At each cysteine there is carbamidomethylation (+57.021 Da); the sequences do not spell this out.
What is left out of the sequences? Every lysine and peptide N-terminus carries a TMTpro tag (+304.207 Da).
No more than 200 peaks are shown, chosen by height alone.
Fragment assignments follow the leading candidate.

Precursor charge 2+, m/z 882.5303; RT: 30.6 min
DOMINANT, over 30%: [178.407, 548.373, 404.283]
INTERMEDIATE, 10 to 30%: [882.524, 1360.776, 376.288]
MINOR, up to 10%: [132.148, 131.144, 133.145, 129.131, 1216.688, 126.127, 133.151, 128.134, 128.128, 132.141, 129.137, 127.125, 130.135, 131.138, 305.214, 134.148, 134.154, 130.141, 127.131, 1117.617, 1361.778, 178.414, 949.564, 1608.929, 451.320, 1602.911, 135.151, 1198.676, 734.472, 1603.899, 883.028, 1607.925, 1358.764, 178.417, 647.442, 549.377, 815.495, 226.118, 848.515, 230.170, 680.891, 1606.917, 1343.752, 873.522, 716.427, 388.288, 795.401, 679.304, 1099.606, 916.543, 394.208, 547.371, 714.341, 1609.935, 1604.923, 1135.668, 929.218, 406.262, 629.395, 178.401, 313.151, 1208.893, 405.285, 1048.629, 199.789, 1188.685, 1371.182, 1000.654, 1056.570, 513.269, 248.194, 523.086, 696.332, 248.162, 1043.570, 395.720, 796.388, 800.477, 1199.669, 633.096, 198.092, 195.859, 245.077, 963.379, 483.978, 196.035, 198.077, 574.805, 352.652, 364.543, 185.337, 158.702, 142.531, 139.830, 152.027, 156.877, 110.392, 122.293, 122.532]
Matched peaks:
451.320 → y1 +K
548.373 → y2 +P
647.442 → y3 +V
734.472 → y4 +S
848.515 → y5 +N
949.564 → y6 +T
1048.629 → y7 +V
1135.668 → y8 +S
1360.776 → y10 +PQ
680.891 → y10++
404.283 → b1 +V
629.395 → b3 +PQ
716.427 → b4 +S
815.495 → b5 +V
916.543 → b6 +T
1117.617 → b8 +NS
1216.688 → b9 +V
1343.752 → y10-NH3
1099.606 → b8-H2O
1198.676 → b9-H2O
376.288 → a1
1188.685 → a9
873.522 → p-H2O++
882.524 → p++
226.118 → int PQ
313.151 → int PQS
513.269 → int PQSVT
305.214 → intact tag
126.127 → reporter ion
127.125 → reporter ion
127.131 → reporter ion
128.128 → reporter ion
128.134 → reporter ion
129.131 → reporter ion
129.137 → reporter ion
130.135 → reporter ion
130.141 → reporter ion
131.138 → reporter ion
131.144 → reporter ion
132.141 → reporter ion
132.148 → reporter ion
133.145 → reporter ion
133.151 → reporter ion
134.148 → reporter ion
134.154 → reporter ion
135.151 → reporter ion
405.285 → b1 iso1
549.377 → y2 iso1
883.028 → p++ iso1
1199.669 → b9-H2O iso1
1361.778 → y10 iso1
Proposed peptides:
  VPQSVTNSVPK (prob. 0.99)
Modified residues: only the fixed ones
Monoisotopic mass: 1763.0438 Da
Precursor error: +1.3 ppm
Share of listed intensity explained: 61%
Bonds covered: 9 of 10
From protein: Rho GTPase-activating protein 32 (ARHGAP32, A7KAX9)
Location: 323-333
Species: Homo sapiens

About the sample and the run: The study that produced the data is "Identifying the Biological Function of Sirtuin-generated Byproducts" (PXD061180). Species sampled: Homo sapiens. Recorded for this sample: strain: HCT116; material: cell lysate; extract: soluble fraction after 48-58 °C heat gradient; multiplexed treatments: water control, O-acetyl-ADP-ribose, ADP-ribose, nicotinamide, NAD, AMP (1 mM each). Digestion was done with trypsin. Spectra were acquired by HCD fragmentation; the instrument was Orbitrap Fusion Lumos.